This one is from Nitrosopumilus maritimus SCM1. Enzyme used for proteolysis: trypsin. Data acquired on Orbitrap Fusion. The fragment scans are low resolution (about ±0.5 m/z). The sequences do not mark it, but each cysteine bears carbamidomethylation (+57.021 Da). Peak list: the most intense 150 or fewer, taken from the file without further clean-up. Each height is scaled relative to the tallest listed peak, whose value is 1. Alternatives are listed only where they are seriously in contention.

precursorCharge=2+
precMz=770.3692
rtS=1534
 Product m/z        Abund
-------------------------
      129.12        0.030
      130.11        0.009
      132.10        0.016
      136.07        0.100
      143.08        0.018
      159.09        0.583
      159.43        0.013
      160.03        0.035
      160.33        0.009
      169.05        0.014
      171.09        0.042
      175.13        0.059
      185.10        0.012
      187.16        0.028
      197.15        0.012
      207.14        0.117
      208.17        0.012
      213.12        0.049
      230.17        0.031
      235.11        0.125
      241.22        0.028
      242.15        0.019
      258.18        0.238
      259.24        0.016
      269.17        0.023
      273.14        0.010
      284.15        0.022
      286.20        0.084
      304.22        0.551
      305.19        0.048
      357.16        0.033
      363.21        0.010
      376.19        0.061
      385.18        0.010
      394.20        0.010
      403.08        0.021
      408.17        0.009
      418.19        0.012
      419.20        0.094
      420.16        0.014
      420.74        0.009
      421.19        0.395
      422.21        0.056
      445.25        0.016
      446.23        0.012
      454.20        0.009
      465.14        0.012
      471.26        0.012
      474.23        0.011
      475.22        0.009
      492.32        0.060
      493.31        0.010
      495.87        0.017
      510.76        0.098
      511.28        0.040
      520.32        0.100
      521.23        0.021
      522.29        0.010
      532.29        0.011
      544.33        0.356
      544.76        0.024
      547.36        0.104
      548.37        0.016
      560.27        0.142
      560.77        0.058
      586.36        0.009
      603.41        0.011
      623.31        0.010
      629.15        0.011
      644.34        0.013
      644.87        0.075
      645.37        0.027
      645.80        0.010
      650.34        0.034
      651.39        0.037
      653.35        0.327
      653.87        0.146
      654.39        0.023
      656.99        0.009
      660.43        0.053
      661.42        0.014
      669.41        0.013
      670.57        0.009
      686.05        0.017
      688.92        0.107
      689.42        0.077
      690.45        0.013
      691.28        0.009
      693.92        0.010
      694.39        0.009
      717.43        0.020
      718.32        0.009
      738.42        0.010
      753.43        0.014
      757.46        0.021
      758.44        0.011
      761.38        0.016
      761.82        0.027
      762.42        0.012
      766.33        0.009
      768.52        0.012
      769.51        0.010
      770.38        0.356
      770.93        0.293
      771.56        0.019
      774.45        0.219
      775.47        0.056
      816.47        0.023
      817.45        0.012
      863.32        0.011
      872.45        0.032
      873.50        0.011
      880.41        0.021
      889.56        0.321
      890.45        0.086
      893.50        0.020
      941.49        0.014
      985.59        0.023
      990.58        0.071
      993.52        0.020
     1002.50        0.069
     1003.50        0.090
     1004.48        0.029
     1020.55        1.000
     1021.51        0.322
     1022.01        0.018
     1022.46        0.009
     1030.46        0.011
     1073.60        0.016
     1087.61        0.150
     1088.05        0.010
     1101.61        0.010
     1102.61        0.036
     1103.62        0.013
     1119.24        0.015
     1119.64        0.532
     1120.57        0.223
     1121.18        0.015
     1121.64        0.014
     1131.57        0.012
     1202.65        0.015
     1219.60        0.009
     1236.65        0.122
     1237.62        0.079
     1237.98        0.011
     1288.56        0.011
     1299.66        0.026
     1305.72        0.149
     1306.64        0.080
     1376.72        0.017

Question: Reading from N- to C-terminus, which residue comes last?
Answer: R, arginine.

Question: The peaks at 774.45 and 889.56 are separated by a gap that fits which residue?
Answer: Gap 115.11: aspartate (D), residue mass 115.03.

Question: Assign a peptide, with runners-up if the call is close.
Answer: {"YAWVMDNIKDER": "very strong, 99%"}

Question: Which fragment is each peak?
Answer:
W immonium 159.09
y(1) 175.13
a(2) 207.14
b(2) 235.11
y(2)-H2O 286.20
y(2) 304.22
y(3) 419.20
y(3) isotope 420.16
b(3) 421.19
b(3) isotope 422.21
a(4) 492.32
y(8)++ 510.76
b(4) 520.32
b(4) isotope 521.23
y(4) 547.36
y(4) isotope 548.37
y(9)++ 560.27
b(5) 651.39
y(10)++ 653.35
y(5) 660.43
y(5) isotope 661.42
y(11)++ 688.92
y(6)-NH3 757.46
y(6)-NH3 isotope 758.44
y(6) 774.45
y(6) isotope 775.47
y(7)-NH3 872.45
y(7)-NH3 isotope 873.50
b(7) 880.41
y(7) 889.56
y(7) isotope 890.45
b(8) 993.52
y(8)-H2O 1002.50
y(8)-NH3 1003.50
y(8)-NH3 isotope 1004.48
y(8) 1020.55
y(8) isotope 1021.51
y(9)-NH3 1102.61
y(9) 1119.64
y(9) isotope 1120.57
b(10) 1236.65
b(10) isotope 1237.62
y(10) 1305.72
y(10) isotope 1306.64

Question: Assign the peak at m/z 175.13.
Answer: Ion: y(1). m/z: 175.13. Corresponds to the last residue (R), charge 1+.

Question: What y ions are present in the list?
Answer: y1, y2, y3, y4, y5, y6, y7, y8, y9, y10 and y11.